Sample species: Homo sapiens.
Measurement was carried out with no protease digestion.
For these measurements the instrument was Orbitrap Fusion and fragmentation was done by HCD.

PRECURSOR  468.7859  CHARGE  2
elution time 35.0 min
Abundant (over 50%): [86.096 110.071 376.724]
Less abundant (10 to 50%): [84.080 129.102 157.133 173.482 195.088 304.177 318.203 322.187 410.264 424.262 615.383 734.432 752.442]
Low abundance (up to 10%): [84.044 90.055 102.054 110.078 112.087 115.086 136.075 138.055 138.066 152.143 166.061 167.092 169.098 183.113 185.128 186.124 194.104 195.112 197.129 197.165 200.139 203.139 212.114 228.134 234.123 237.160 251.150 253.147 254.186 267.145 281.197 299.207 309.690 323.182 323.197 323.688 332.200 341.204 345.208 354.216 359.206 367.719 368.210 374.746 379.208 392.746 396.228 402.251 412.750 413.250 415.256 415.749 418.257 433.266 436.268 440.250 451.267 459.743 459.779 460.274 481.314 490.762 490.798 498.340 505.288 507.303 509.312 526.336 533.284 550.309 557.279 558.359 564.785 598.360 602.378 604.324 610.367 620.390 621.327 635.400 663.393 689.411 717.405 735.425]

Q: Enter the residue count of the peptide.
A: 9 amino acid residues.

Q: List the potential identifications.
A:
* ALHGKLNLA	99%

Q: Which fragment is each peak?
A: immonium K-NH3 (84.080), immonium L/I (86.096), y1 (90.055), immonium H (110.071), a2 (157.133), int. HG-CO (167.092), b2 (185.128), int. GK (186.124), int. HG (195.088), int. LN-CO (200.139), y2 (203.139), int. LN (228.134), int. LH (251.150), int. GKL (299.207), b3-H2O (304.177), b3 (322.187), int. HGK (323.182), b7-NH3²⁺ (359.206), b7²⁺ (367.719), y7-NH3²⁺ (368.210), y7²⁺ (376.724), b4 (379.208), int. GKLN (413.250), b8-H2O²⁺ (415.256), b8-NH3²⁺ (415.749), b8²⁺ (424.262), y8²⁺ (433.266), int. LHGK (436.268), parent-H2O²⁺ (459.779), parent-NH3²⁺ (460.274), b5 (507.303), y5 (558.359), y6-NH3 (598.360), b6-H2O (602.378), y6 (615.383), b6 (620.390), b7-NH3 (717.405), b7 (734.432), y7 (752.442)

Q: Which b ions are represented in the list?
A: b2, b3, b4, b5, b6, b7 and b8.

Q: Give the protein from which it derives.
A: Lysine-specific demethylase hairless (HR, O43593), residues 964 to 972.

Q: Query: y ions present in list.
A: y1, y2, y5, y6, y7 and y8.